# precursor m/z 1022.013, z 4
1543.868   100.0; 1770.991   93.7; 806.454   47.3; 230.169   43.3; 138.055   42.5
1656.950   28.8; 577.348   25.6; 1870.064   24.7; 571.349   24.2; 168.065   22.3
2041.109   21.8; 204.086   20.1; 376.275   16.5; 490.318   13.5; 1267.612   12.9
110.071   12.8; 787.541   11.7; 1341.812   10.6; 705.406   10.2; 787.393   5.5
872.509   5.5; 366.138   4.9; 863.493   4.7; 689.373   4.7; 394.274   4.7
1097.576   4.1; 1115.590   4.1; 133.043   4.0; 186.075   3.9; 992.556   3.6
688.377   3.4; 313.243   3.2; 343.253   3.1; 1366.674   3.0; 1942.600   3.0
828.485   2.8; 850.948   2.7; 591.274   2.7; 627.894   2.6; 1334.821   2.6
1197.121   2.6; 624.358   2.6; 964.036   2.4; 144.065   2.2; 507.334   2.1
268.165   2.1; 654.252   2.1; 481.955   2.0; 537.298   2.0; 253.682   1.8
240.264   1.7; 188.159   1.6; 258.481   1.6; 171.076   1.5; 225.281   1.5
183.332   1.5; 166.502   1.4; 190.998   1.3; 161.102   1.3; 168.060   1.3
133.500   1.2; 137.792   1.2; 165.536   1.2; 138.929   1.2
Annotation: 376.275 y_1, 490.318 y_2, 577.348 y_3, 705.406 y_4, 806.454 y_5, 992.556 y_7, 1267.612 y_9, 1366.674 y_10, 343.253 b_1, 787.541 b_3, 394.274 b_3^2+, 571.349 b_6^2+, 627.894 b_7^2+, 1341.812 b_8, 1543.868 b_10, 1656.950 b_11, 1770.991 b_12, 1870.064 b_13, 964.036 b_14^2+, 1115.590 b_17^2+, 688.377 y_4-NH3, 133.043 immonium C(cam), 230.169 whole tag
First choice: [+229.1629]-ISK[+229.1629]PQELSSDLNVGDTSQNSC[+57.0215]VDC[+57.0215]SVTQSNK[+229.1629]
Probability correct: 99%
Monoisotopic mass: 4084.0297 Da; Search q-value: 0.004; Source protein: Tyrosine-protein phosphatase non-receptor type 12 (PTPN12, Q05209); Protein positions: 475-505

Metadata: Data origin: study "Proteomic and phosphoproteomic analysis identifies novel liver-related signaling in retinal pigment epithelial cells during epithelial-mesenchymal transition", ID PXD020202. Species sampled: Homo sapiens. Sample conditions: strain: hiPSC-derived retinal pigment epithelium (from IMR-90 fibroblast iPSCs); material: cells. The enzyme used for digestion was trypsin. Measurements were performed with Q Exactive as the instrument. These are deconvoluted peaks, so an ion of higher charge, the precursor included, can appear at its 1+ m/z.